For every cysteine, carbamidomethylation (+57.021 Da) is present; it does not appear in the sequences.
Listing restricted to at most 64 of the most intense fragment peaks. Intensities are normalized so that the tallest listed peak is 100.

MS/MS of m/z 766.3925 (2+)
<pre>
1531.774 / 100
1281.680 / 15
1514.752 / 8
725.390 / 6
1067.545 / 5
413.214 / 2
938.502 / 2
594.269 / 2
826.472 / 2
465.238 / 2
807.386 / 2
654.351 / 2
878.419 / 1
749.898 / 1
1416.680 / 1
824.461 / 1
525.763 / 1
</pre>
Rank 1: SYK[hydroxyisobutyryl]ENVAQLHEK
Estimated confidence: 0.90
Elemental formula: C67H106N18O23
Error: +1.7 ppm
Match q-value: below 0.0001
Residues the ladder does not order: S1-Y2, Q8-L9, H10-K12
Marked peaks: y3 (413.214), b3 (465.238), y9-NH3++ (525.763), b4 (594.269), y5 (654.351), y6 (725.390), b6 (807.386), y7 (824.461), b7 (878.419), y8 (938.502), y9 (1067.545), y10 (1281.680), precursor (1531.774)

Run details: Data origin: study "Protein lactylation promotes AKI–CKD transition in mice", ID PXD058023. Derived from Mus musculus. Sample conditions: material: kidney. Digestion: trypsin. The instrument used was timsTOF Pro. Note that fragments of known charge are reported as if singly charged.